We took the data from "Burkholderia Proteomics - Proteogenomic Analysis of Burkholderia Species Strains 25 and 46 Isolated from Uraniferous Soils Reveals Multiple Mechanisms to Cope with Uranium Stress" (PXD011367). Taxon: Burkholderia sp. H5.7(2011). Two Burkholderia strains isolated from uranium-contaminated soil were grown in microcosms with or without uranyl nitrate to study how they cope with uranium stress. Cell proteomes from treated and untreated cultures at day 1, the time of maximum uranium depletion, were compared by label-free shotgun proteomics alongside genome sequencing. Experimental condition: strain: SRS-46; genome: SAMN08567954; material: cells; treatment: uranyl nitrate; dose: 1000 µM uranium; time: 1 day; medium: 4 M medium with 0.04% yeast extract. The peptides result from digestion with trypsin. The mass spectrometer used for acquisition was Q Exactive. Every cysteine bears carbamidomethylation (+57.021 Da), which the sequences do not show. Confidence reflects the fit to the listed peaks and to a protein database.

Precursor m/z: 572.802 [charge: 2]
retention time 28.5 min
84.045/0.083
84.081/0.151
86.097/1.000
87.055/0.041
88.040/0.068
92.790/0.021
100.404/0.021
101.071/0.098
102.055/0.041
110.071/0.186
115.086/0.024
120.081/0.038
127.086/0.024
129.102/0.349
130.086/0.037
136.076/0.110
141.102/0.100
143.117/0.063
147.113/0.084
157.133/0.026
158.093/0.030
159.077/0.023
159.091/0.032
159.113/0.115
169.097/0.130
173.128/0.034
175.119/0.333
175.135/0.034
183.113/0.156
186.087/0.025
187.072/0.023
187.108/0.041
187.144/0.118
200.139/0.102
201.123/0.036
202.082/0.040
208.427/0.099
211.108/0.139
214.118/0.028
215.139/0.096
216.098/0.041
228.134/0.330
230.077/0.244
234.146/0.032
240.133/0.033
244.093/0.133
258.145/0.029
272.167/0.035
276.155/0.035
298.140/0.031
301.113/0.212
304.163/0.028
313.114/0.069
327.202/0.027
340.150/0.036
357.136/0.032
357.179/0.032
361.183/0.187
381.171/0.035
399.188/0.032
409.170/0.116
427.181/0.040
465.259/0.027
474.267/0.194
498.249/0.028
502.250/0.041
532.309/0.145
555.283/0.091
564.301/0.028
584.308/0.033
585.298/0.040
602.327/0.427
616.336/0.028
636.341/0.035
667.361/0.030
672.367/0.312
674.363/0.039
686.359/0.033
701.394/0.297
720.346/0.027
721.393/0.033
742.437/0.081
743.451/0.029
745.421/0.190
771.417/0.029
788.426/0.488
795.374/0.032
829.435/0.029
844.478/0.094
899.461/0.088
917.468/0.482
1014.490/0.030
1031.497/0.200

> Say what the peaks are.
immonium L/I 86.097; y7 788.426; y8 917.468; y5 602.327; y1 175.119; b2 228.134; y6 701.394; y4 474.267; y3 361.183; b2-NH3 211.108; int(NE) 244.093; int(SV-H2O) 169.097; int(SV-CO) 159.113; a2 200.139; immonium Q 101.071; y8-H2O 899.461; immonium E-H2O 84.045; int(NE-CO) 216.098; immonium E 102.055; immonium N 87.055; int(SV) 187.108; b4-NH3 427.181; y5-NH3 585.298; b3-NH3 340.150; b3 357.179; y1-NH3 158.093; y9-NH3 1014.490; y2 304.163; int(GE-CO) 159.077; int(GE) 187.072

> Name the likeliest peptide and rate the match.
LNESVQLGER (0.99)

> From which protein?
Guanosine-3',5'-bis(Diphosphate) 3'-pyrophosphohydrolase (WS90_23600, A0A124RSG8, Burkholderia cepacia), residues 530 to 539 (not unique: other genes encoding it, 15).

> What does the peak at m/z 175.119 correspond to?
m/z 175.119 is identified as y1, representing the last residue (R), charge 1+.

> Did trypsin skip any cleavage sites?
Missed cleavages: none.

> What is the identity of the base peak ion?
That peak, m/z 86.097, is immonium L/I: the immonium ion of leucine or isoleucine.